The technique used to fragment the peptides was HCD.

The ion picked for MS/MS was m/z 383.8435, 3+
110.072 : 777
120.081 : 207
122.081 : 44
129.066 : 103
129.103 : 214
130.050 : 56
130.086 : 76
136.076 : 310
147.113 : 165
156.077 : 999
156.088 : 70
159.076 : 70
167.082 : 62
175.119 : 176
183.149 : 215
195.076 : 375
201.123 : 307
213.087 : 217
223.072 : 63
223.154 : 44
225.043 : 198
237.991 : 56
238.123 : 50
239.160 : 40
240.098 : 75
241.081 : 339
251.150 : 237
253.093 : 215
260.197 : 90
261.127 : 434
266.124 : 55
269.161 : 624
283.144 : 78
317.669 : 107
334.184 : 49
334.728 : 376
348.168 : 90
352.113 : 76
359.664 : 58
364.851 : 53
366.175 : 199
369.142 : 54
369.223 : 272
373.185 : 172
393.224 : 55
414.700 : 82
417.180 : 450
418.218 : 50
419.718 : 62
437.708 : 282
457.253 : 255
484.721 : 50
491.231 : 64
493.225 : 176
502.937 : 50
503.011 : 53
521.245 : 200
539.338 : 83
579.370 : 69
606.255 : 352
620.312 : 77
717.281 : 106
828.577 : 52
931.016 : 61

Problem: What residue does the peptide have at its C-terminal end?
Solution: Residue: histidine (H).

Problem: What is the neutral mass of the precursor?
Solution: Result 1148.509 Da; calc: (m/z − 1.00728) × 3.

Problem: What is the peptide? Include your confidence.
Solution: EEQELHDIH
Probability correct: 0.98
Also possible: none

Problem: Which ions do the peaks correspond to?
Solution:
156.077  y1
110.072  Imm-H
269.161  y2
261.127  y4++
241.081  b2-H2O
437.708  y7-NH3++
251.150  y2-H2O
521.245  y4
366.175  y3-H2O
373.185  y6-H2O++
317.669  y5++
369.142  b3-H2O

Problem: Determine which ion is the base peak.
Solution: The peak at m/z 156.077 is assigned to y1, which represents the last residue (H), charge 1+.

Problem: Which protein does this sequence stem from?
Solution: Neuronal membrane glycoprotein M6-a (GPM6A, P51674), residues 258 to 266.